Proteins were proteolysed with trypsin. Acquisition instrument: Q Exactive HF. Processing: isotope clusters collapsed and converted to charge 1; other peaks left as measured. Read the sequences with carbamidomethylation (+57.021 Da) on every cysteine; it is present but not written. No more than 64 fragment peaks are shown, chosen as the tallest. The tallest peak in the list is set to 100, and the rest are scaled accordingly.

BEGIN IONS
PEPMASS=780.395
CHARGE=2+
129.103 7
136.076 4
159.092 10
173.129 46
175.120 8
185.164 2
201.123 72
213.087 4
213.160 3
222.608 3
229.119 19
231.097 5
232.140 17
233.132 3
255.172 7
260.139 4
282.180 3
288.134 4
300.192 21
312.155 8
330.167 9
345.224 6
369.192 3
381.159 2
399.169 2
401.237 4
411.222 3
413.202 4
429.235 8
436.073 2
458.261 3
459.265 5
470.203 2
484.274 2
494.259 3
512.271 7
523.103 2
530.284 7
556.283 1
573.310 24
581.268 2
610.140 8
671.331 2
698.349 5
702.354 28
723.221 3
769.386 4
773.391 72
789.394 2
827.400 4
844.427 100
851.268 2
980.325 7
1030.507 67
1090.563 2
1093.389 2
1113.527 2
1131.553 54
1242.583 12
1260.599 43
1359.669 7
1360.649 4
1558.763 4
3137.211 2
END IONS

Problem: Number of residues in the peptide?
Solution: Residues: 14.

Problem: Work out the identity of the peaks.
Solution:
159.092	imm W
173.129	a2
175.120	y1
185.164	internal LV-CO
201.123	b2
213.087	internal ET-H2O
213.160	internal LV
229.119	internal VE
231.097	internal ET
232.140	y2
260.139	internal TW-CO
282.180	b3-H2O
288.134	internal TW
300.192	b3
312.155	internal VET-H2O
330.167	internal VET
345.224	y3
401.237	a4
411.222	b4-H2O
429.235	b4
459.265	y4
512.271	b5-H2O
530.284	b5
556.283	y5-NH3
573.310	y5
671.331	y12-H2O(2+)
698.349	b6-H2O
702.354	y6
769.386	b7-H2O
773.391	y7
827.400	y8-NH3
844.427	y8
1030.507	y9
1131.553	y10
1242.583	y11-H2O
1260.599	y11
1359.669	y12

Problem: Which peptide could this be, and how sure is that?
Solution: SLVETWAAENNIGR
Estimated confidence: near certain

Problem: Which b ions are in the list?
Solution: b2, b3, b4 and b5.

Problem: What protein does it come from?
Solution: Fatty acid synthase subunit beta (VDGE_00631, A0A444S966), residues 1673 to 1686; it is shared, with other genes numbering 1.

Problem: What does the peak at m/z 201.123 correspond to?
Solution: That peak, m/z 201.123, is b2: the first 2 residues (SL), charge 1+.